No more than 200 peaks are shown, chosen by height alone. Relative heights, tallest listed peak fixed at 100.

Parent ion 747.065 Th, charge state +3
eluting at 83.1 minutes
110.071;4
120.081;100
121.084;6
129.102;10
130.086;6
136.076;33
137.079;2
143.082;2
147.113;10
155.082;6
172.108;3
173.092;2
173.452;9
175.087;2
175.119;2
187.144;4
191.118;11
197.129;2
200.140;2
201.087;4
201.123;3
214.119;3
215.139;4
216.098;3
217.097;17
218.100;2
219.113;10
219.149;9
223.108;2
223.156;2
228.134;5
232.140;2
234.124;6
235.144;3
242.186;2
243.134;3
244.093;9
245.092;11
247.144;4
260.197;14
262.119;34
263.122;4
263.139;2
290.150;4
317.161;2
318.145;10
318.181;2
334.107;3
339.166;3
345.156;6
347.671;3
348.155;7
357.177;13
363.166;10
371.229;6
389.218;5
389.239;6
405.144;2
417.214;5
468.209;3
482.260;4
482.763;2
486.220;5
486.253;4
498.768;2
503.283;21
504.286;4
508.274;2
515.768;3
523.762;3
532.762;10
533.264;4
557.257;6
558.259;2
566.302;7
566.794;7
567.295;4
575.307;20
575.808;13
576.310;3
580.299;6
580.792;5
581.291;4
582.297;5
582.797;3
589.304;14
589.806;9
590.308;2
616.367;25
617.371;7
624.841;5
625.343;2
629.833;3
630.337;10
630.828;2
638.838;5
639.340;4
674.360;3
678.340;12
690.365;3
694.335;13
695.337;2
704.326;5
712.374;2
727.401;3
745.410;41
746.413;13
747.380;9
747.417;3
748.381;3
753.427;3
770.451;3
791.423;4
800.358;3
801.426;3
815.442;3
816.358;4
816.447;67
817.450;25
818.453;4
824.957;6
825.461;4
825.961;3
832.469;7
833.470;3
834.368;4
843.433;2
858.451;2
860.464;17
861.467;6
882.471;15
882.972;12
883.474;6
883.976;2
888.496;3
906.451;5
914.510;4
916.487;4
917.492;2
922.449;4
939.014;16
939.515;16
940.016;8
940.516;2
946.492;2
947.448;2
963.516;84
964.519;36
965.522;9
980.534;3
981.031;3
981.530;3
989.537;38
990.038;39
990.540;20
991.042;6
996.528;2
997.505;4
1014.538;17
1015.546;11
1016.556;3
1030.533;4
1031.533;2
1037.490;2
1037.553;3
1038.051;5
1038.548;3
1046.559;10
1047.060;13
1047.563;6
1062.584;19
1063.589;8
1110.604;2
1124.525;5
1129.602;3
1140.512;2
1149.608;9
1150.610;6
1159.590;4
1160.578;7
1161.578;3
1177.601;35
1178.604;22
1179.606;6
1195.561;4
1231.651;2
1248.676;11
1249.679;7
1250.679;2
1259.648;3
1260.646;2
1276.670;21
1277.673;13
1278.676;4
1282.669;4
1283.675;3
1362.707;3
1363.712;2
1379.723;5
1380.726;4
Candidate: FNTIDRLPGYVFAEINELK (99%)
Mods: none; Backbone bonds with an ion: 17 of 18; Species: Sulfurospirillum multivorans; Order taken from the database: R6-L7
Marked peaks:
120.081,F immonium
963.516,y8
816.447,y7
745.410,y6
990.038,y17^2 iso1
989.537,y17^2
964.519,y8 iso1
1177.601,b10
262.119,b2
136.076,Y immonium
616.367,y5
817.450,y7 iso1
1178.604,b10 iso1
503.283,y4
1276.670,b11
990.540,y17^2 iso2
1062.584,y9
1014.538,b9
860.464,b7
939.515,y16^2 iso1
939.014,y16^2
882.471,y15^2
260.197,y2
589.304,b10^2
1277.673,b11 iso1
357.177,internal-EIN
746.413,y6 iso1
1047.060,y18^2 iso1
882.972,y15^2 iso1
1015.546,b9 iso1
1248.676,a11
245.092,b2-NH3
191.118,internal-FA-CO
219.113,internal-FA
147.113,y1
363.166,b3
1046.559,y18^2
129.102,y1-H2O
318.145,internal-PGY
965.522,y8 iso2
1149.608,a10
589.806,b10^2 iso1
219.149,internal-VF-CO
244.093,internal-NE
940.016,y16^2 iso2
1063.589,y9 iso1
348.155,internal-FAE
617.371,y5 iso1
1160.578,b10-NH3
832.469,a7
1249.679,a11 iso1
345.156,b3-H2O
861.467,b7 iso1
121.084,F immonium iso1
883.474,y15^2 iso2
824.957,y14^2
1179.606,b10 iso2
1150.610,a10 iso1
234.124,a2
1047.563,y18^2 iso2
371.229,y3-H2O
130.086,y1-NH3
991.042,y17^2 iso3
580.299,b10-H2O^2
389.239,y3
155.082,internal-PG
228.134,internal-IN
417.214,internal-PGYV
1038.051,y18-H2O^2 iso1
1379.723,y12
580.792,b10-NH3^2
638.838,b11^2
486.220,internal-EINE
825.461,y14^2 iso1
1278.676,b11 iso2
201.087,internal-AE
818.453,y7 iso2
1380.726,y12 iso1
247.144,internal-VF
504.286,y4 iso1
486.253,y4-NH3
482.260,y8^2
997.505,b9-NH3
639.340,b11^2 iso1
1159.590,b10-H2O
215.139,internal-TI
263.122,b2 iso1
1282.669,y11
187.144,internal-TI-CO
216.098,internal-NT
981.031,y17-H2O^2 iso1
235.144,internal-YV-CO
629.833,b11-H2O^2
1037.553,y18-H2O^2
1259.648,b11-NH3
727.401,y6-H2O
1362.707,y12-NH3
690.365,y12^2
1016.556,b9 iso2
1161.578,b10-NH3 iso1
980.534,y17-H2O^2
1038.548,y18-H2O^2 iso2
339.166,internal-EIN-H2O
981.530,y17-H2O^2 iso2
825.961,y14^2 iso2
243.134,internal-EI
747.417,y6 iso2
1283.675,y11 iso1
833.470,a7 iso1
137.079,Y immonium iso1
498.768,b9-H2O^2
200.140,internal-IN-CO
843.433,b7-NH3
590.308,b10^2 iso2
883.976,y15^2 iso3
197.129,internal-TI-H2O
712.374,b12^2
263.139,internal-YV
173.092,internal-AE-CO
940.516,y16^2 iso3
1260.646,b11-NH3 iso1
482.763,y8^2 iso1
946.492,y8-NH3
996.528,b9-H2O
242.186,y2-H2O
1250.679,a11 iso2
318.181,internal-VFA
1363.712,y12-NH3 iso1
Probable co-eluting peptide: AAAM(+15.99)SDATVIVASMDLPFAMGR, charge 3, m/z 747.70; its peaks: b2 143.082, y1 175.119, b3 214.119, y2 232.140, y5 581.291, y6 678.340, y7 791.423, b9 834.368, y8 906.451, b10 947.448, y9 1037.490, y10 1124.525, y11 1195.561

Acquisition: Species in the dataset: Sulfurospirillum multivorans and Sulfurospirillum cavolei NBRC 109482. The sample: material: cells; extract: crude extract, short SDS gel cleanup. For digestion, trypsin was used. Acquisition details: instrument Orbitrap Fusion, fragmentation HCD.